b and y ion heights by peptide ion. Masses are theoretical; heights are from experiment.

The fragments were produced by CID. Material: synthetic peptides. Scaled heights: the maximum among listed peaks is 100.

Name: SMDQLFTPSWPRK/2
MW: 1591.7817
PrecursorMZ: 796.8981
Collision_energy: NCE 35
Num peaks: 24
334.1067 3 b(3)
400.2667 20 y(3)
436.2429 3 y(7)^2+
462.1653 5 b(4)
509.7771 1 y(8)^2+
566.3191 3 y(9)^2+
575.2494 11 b(5)
586.3460 6 y(4)
630.3484 26 y(10)^2+
673.3780 6 y(5)
687.8619 13 y(11)^2+
722.3178 9 b(6)
723.8453 3 b(12)^2+
753.3821 10 y(12)^2+
770.4308 100 y(6)
823.3655 10 b(7)
871.4785 54 y(7)
1007.4503 2 b(9)
1018.5469 59 y(8)
1131.6310 14 y(9)
1193.5295 6 b(10)
1259.6896 2 y(10)
1374.7164 3 y(11)
1446.6835 3 b(12)

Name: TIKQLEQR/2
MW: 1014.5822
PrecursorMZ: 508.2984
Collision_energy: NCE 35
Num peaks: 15
175.1190 20 y(1)
215.1390 9 b(2)
303.1775 40 y(2)
343.2340 9 b(3)
401.2325 100 y(6)^2+
421.2425 2 b(7)^2+
432.2201 14 y(3)
457.7745 15 y(7)^2+
471.2926 12 b(4)
545.3042 26 y(4)
584.3766 5 b(5)
673.3628 61 y(5)
713.4192 14 b(6)
801.4577 39 y(6)
841.4778 6 b(7)

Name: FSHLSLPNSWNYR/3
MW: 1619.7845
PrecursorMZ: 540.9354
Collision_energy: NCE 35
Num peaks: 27
175.1190 3 y(1)
319.6559 10 y(4)^2+
338.1823 13 y(2)
343.1870 5 b(6)^2+
363.1719 20 y(5)^2+
372.1666 3 b(3)
391.7134 11 b(7)^2+
448.7349 34 b(8)^2+
452.2252 64 y(3)
468.7198 100 y(7)^2+
485.2507 13 b(4)
492.2509 38 b(9)^2+
525.2618 15 y(8)^2+
568.7778 8 y(9)^2+
572.2827 8 b(5)
585.2905 18 b(10)^2+
625.3198 5 y(10)^2+
638.3045 46 y(4)
642.3120 10 b(11)^2+
685.3668 89 b(6)
723.8437 2 b(12)^2+
725.3365 39 y(5)
737.3653 2 y(12)^2+
839.3795 11 y(6)
896.4625 13 b(8)
936.4323 3 y(7)
983.4945 3 b(9)

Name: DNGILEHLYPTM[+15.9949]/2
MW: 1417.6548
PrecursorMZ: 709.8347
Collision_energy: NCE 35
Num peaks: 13
267.1009 3 y(2)
364.1537 59 y(3)
400.1827 1 b(4)
527.2170 4 y(4)
642.3093 1 b(6)
652.3212 1 y(11)^2+
777.3600 1 y(6)
892.4523 5 b(8)
906.4026 2 y(7)
1019.4866 4 y(8)
1055.5156 100 b(9)
1152.5684 1 b(10)
1253.6161 2 b(11)

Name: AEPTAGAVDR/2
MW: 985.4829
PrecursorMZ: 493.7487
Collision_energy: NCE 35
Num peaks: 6
201.0870 5 b(2)
393.7089 100 y(8)^2+
470.2245 3 b(5)
517.2729 5 y(5)
588.3100 2 y(6)
786.4105 17 y(8)

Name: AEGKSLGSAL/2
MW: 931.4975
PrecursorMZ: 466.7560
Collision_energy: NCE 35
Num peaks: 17
201.0870 31 b(2)
203.1390 6 y(2)
258.1085 2 b(3)
290.1711 2 y(3)
347.1925 7 y(4)
365.6901 1 b(8)^2+
386.2034 3 b(4)
401.2087 24 b(9)^2+
431.2375 4 y(9)^2+
473.2354 1 b(5)
547.3086 4 y(6)
586.3195 13 b(6)
643.3409 4 b(7)
675.4036 2 y(7)
730.3730 12 b(8)
732.4250 100 y(8)
801.4101 28 b(9)

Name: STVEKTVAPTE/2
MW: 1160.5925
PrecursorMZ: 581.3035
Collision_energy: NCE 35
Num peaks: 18
189.0870 2 b(2)
249.1081 6 y(2)
346.1609 69 y(3)
417.1980 51 y(4)
457.2531 2 b(9)^2+
487.2637 21 y(9)^2+
507.7769 5 b(10)^2+
516.2664 3 y(5)
537.7875 4 y(10)^2+
545.2930 4 b(5)
617.3141 3 y(6)
646.3406 3 b(6)
745.4091 63 y(7)
816.4462 100 b(8)
874.4517 13 y(8)
913.4989 2 b(9)
973.5201 10 y(9)
1014.5466 5 b(10)

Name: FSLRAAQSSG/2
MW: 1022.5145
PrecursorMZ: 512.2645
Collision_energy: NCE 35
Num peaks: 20
163.0713 6 y(2)
235.1077 6 b(2)
250.1034 20 y(3)
323.6872 1 b(6)^2+
378.1619 20 y(4)
387.7165 11 b(7)^2+
395.2143 4 y(8)^2+
431.2325 30 b(8)^2+
438.7303 3 y(9)^2+
449.1991 8 y(5)
474.7485 54 b(9)^2+
504.2929 95 b(4)
520.2361 3 y(6)
575.3300 11 b(5)
646.3671 42 b(6)
676.3373 6 y(7)
774.4257 100 b(7)
789.4213 15 y(8)
861.4577 34 b(8)
876.4534 5 y(9)

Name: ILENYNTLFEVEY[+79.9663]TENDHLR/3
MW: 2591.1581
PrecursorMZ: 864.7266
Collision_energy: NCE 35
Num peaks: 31
356.2180 2 b(3)
425.2619 2 y(3)
442.7147 1 y(7)^2+
470.2609 2 b(4)
540.2889 1 y(4)
564.2295 1 y(8)^2+
628.7508 3 y(9)^2+
633.3243 3 b(5)
654.3318 2 y(5)
678.2850 4 y(10)^2+
742.8063 6 y(11)^2+
747.3672 3 b(6)
783.3744 8 y(6)
816.3405 23 y(12)^2+
848.4149 5 b(7)
872.8826 2 y(13)^2+
884.4221 4 y(7)
923.4064 11 y(14)^2+
961.4989 2 b(8)
980.4279 18 y(15)^2+
1061.9595 23 y(16)^2+
1108.5674 2 b(9)
1118.9810 58 y(17)^2+
1127.4518 3 y(8)
1183.5023 100 y(18)^2+
1209.5305 1 b(19)^2+
1237.6100 1 b(10)
1240.0443 7 y(19)^2+
1256.4943 3 y(9)
1355.5627 2 y(10)
1484.6053 1 y(11)

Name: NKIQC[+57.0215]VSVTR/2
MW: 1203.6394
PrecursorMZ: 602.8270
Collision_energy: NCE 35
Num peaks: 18
243.1452 17 b(2)
276.1666 6 y(2)
322.6629 2 b(5)^2+
356.2292 30 b(3)
375.2350 4 y(3)
462.2671 16 y(4)
481.7580 1 y(8)^2+
484.2878 4 b(4)
545.8055 19 y(9)^2+
561.3355 9 y(5)
644.3185 2 b(5)
721.3661 26 y(6)
743.3868 6 b(6)
830.4189 1 b(7)
849.4247 100 y(7)
929.4873 3 b(8)
962.5088 76 y(8)
1030.5350 3 b(9)

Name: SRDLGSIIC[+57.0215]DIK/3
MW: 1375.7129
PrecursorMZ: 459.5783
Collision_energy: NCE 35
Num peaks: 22
147.1128 3 y(1)
260.1969 23 y(2)
268.1309 8 y(4)^2+
308.6561 5 b(6)^2+
324.6729 45 y(5)^2+
359.1674 3 b(3)
365.1981 32 b(7)^2+
375.2238 5 y(3)
381.2149 25 y(6)^2+
421.7402 38 b(8)^2+
424.7310 6 y(7)^2+
453.2417 3 y(8)^2+
472.2514 2 b(4)
501.7555 4 b(9)^2+
529.2729 6 b(5)
535.2545 81 y(4)
559.2690 10 b(10)^2+
616.3049 34 b(6)
648.3385 100 y(5)
729.3890 32 b(7)
761.4226 5 y(6)
842.4730 2 b(8)

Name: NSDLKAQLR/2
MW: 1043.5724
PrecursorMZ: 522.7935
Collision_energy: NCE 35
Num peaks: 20
175.1190 8 y(1)
202.0822 22 b(2)
288.2030 8 y(2)
308.2005 7 y(5)^2+
317.1092 24 b(3)
364.7425 35 y(6)^2+
416.2616 20 y(3)
422.2560 35 y(7)^2+
430.1932 12 b(4)
435.7376 1 b(8)^2+
465.7720 71 y(8)^2+
487.2987 100 y(4)
558.2882 2 b(5)
615.3937 65 y(5)
629.3253 5 b(6)
728.4777 42 y(6)
757.3839 4 b(7)
843.5047 20 y(7)
870.4680 6 b(8)
930.5367 2 y(8)

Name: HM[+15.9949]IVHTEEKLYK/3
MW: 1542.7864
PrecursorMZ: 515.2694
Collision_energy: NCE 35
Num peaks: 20
285.1016 17 b(2)
310.1761 11 y(2)
317.6601 33 b(5)^2+
368.1840 17 b(6)^2+
398.1856 6 b(3)
423.2602 17 y(3)
432.7053 11 b(7)^2+
455.7477 50 y(7)^2+
497.2541 67 b(4)
524.2771 6 y(8)^2+
551.3552 6 y(4)
561.2740 17 b(9)^2+
617.8161 39 b(10)^2+
630.3533 33 y(10)^2+
634.3130 33 b(5)
680.3978 17 y(5)
699.3477 100 b(11)^2+
703.8710 61 y(11)^2+
809.4404 17 y(6)
910.4880 28 y(7)